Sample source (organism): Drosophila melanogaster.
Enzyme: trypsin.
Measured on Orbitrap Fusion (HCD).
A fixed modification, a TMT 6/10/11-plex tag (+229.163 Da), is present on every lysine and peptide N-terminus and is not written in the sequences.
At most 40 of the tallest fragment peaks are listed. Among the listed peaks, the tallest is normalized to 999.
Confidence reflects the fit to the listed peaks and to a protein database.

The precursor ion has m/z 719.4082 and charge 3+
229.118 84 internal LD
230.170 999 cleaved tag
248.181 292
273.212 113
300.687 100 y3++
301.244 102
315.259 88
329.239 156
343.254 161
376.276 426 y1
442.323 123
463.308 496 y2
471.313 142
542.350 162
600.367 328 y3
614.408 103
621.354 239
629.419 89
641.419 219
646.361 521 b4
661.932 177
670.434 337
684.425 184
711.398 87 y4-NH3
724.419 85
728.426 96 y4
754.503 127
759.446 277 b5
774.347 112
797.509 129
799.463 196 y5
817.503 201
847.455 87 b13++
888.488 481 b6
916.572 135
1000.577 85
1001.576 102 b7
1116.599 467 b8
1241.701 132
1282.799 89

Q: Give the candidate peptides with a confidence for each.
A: TSLDLELDLQAQHSK [fairly high]